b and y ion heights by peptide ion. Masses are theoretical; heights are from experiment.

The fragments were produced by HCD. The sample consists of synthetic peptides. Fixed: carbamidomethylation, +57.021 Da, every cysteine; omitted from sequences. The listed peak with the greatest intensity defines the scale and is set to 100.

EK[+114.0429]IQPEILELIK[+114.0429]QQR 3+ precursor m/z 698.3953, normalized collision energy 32
175.12 19 [y1]; 303.18 11 [y2]; 355.70 4 [b5²⁺]; 372.19 17 [b2]
393.73 13 [y5²⁺]; 420.22 8 [b6²⁺]; 431.24 38 [y3]; 450.27 12 [y6²⁺]
476.76 13 [b7²⁺]; 485.27 10 [b3]; 533.30 5 [b8²⁺]; 597.82 12 [b9²⁺]
613.33 16 [b4]; 654.36 5 [b10²⁺]; 673.37 100 [y4]; 740.93 25 [y11²⁺]
786.46 81 [y5]; 839.43 28 [b6]; 899.54 59 [y6]; 952.51 30 [b7]
1028.58 70 [y7]; 1065.59 6 [b8]; 1141.67 46 [y8]; 1194.64 9 [b9]
1254.75 13 [y9]; 1480.85 9 [y11]

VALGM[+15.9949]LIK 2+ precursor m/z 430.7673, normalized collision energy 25
147.11 6 [y1]; 171.11 54 [b2]; 260.20 3 [y2]; 284.20 3 [b3]
345.71 17 [y6²⁺]; 373.28 1 [y3]; 381.23 3 [y7²⁺]; 520.32 2 [y4]
577.34 38 [y5]; 601.34 2 [b6]; 690.42 100 [y6]; 761.46 52 [y7]

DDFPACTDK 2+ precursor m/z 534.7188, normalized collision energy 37
147.11 7 [y1]; 231.06 32 [b2]; 262.14 11 [y2]; 346.16 35 [y6²⁺]
363.19 17 [y3]; 419.69 2 [y7²⁺]; 523.22 33 [y4]; 594.26 40 [y5]
691.31 100 [y6]; 838.38 8 [y7]

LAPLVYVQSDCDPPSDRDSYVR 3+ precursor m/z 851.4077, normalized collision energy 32
175.12 3 [y1]; 185.13 1 [b2]; 282.18 4 [b3]; 395.27 1 [b4]
398.21 2 [y6²⁺]; 524.28 6 [y4]; 547.76 2 [y9²⁺]; 596.29 100 [y10²⁺]
733.82 3 [y12²⁺]; 795.41 2 [y6]; 834.85 3 [y14²⁺]; 898.88 4 [y15²⁺]
948.41 6 [y16²⁺]; 1029.94 11 [y17²⁺]; 1079.48 6 [y18²⁺]; 1136.02 1 [y19²⁺]
1184.55 1 [y20²⁺]; 1191.58 10 [y10]

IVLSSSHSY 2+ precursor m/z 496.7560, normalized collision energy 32
182.08 3 [y1]; 213.16 74 [b2]; 269.11 3 [y2]; 326.24 2 [b3]
390.68 1 [y7²⁺]; 406.17 33 [y3]; 493.20 11 [y4]; 580.24 19 [y5]
667.27 54 [y6]; 780.35 100 [y7]; 879.42 18 [y8]

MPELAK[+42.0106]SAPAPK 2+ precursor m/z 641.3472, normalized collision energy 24
229.10 9 [b2]; 244.17 25 [y2]; 315.20 2 [y3]; 358.14 20 [b3]
406.24 2 [y8²⁺]; 412.26 21 [y4]; 462.78 2 [y9²⁺]; 471.23 13 [b4]
483.29 10 [y5]; 527.30 5 [y10²⁺]; 542.26 10 [b5]; 570.32 25 [y6]
575.83 100 [y11²⁺]; 712.37 10 [b6]; 740.43 25 [y7]; 799.40 6 [b7]
811.47 39 [y8]; 870.44 9 [b8]; 924.55 24 [y9]; 1038.53 12 [b10]
1053.59 21 [y10]; 1150.65 16 [y11]

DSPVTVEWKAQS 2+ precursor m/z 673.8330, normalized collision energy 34
106.05 19 [y1]; 203.07 23 [b2]; 234.11 19 [y2]; 300.12 35 [b3]
305.15 7 [y3]; 399.19 31 [b4]; 433.24 100 [y4]; 500.24 23 [b5]
572.80 21 [y10²⁺]; 599.30 7 [b6]; 619.32 87 [y5]; 728.35 5 [b7]
748.36 63 [y6]; 847.43 41 [y7]; 948.48 75 [y8]; 1047.55 12 [y9]
1113.56 7 [b10]; 1144.60 7 [y10]

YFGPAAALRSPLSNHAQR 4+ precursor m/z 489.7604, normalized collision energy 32
175.12 8 [y1]; 238.12 2 [y6³⁺]; 256.14 8 [y4²⁺]; 303.18 3 [y2]
311.14 11 [b2]; 313.16 2 [y5²⁺]; 356.68 4 [y6²⁺]; 368.16 2 [b3]
374.21 14 [y3]; 461.75 2 [y8²⁺]; 474.26 4 [b9²⁺]; 497.94 6 [y14³⁺]
505.26 2 [y9²⁺]; 511.27 8 [y4]; 530.29 53 [y15³⁺]; 549.30 48 [y16³⁺]
566.30 1 [b11²⁺]; 583.31 5 [y10²⁺]; 598.32 3 [y17³⁺]; 622.84 2 [b12²⁺]
625.32 7 [y5]; 639.85 21 [y11²⁺]; 666.36 2 [b13²⁺]; 675.37 54 [y12²⁺]
710.89 87 [y13²⁺]; 712.35 11 [y6]; 746.41 100 [y14²⁺]; 794.94 13 [y15²⁺]
823.45 16 [y16²⁺]; 922.49 3 [y8]; 1009.52 3 [y9]

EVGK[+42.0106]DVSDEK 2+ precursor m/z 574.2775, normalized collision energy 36
147.11 21 [y1]; 229.12 9 [b2]; 276.16 49 [y2]; 286.14 9 [b3]
391.18 22 [y3]; 431.71 5 [y7²⁺]; 478.21 70 [y4]; 577.28 44 [y5]
692.31 100 [y6]; 862.42 10 [y7]; 919.44 67 [y8]; 1018.51 2 [y9]

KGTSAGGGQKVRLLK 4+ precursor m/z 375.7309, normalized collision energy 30
147.11 16 [y1]; 186.12 7 [b2]; 223.12 2 [b5²⁺]; 251.63 2 [b6²⁺]
260.20 5 [y2]; 287.17 3 [b3]; 314.55 5 [y8³⁺]; 314.73 3 [y5²⁺]
333.55 28 [y9³⁺]; 352.56 28 [y10³⁺]; 373.28 2 [y3]; 374.20 32 [b4]
376.24 3 [y11³⁺]; 378.78 6 [y6²⁺]; 442.81 5 [y7²⁺]; 445.24 10 [b5]
451.94 3 [b14³⁺]; 471.32 15 [y8²⁺]; 499.83 38 [y9²⁺]; 528.34 100 [y10²⁺]
563.86 18 [y11²⁺]; 607.37 17 [y12²⁺]; 628.45 16 [y5]; 756.55 14 [y6]

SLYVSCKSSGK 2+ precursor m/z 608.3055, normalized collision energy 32
147.11 13 [y1]; 201.12 41 [b2]; 204.13 7 [y2]; 291.17 6 [y3]
364.19 40 [b3]; 377.18 7 [y7²⁺]; 378.20 12 [y4]; 426.72 10 [y8²⁺]
463.26 4 [b4]; 506.29 9 [y5]; 508.25 68 [y9²⁺]; 564.79 6 [y10²⁺]
666.32 18 [y6]; 753.36 100 [y7]; 852.42 62 [y8]; 1012.48 2 [b9]
1015.49 55 [y9]

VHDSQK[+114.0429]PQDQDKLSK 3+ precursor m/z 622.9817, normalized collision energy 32
147.11 13 [y1]; 234.14 34 [y2]; 237.13 73 [b2]; 347.23 12 [y3]
352.16 30 [b3]; 405.20 20 [b6²⁺]; 439.19 13 [b4]; 475.32 15 [y4]
529.78 59 [y9²⁺]; 567.25 15 [b5]; 718.41 19 [y6]; 809.39 53 [b6]
815.91 70 [y13²⁺]; 833.44 50 [y7]; 1058.55 100 [y9]